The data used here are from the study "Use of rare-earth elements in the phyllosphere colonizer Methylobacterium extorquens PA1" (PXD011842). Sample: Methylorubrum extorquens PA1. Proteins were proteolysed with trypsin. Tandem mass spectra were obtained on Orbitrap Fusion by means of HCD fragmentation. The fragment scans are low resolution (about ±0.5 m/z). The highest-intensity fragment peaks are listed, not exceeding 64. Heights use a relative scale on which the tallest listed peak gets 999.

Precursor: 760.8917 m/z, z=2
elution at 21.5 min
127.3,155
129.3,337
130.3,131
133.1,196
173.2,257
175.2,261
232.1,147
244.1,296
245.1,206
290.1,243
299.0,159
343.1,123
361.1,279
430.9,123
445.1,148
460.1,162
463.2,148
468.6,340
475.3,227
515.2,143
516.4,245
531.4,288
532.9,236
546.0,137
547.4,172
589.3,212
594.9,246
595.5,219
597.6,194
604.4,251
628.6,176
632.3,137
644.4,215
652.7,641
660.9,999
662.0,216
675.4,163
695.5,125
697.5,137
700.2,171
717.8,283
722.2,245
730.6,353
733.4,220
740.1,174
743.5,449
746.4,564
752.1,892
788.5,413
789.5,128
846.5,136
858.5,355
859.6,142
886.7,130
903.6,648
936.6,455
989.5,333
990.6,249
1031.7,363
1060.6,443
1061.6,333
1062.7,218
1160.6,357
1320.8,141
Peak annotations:
- y1, 175.2
- y4, 475.3
- y5, 604.4
- y6, 675.4
- y7, 788.5
- y8, 903.6
- y9, 1031.7
- y9++, 516.4
- y10, 1160.6
- y11, 1320.8
- y11++, 660.9
- b3, 361.1
- b6, 733.4
- b7, 846.5
- b3-H2O, 343.1
- a2, 173.2
- precursor-H2O++, 752.1
- y7 isotope, 789.5
Candidate sequences:
1) SLC[+57.0215]EKDLAETAKR (very strong)
Molecular formula: C62H109N19O23S
Precursor mass error: +1.6 ppm
Intensity explained: 35%
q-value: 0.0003
Protein match: Phosphoglycerate kinase (pgk, A9W5A7)
Order not shown by the fragments: S1-L2, T10-K12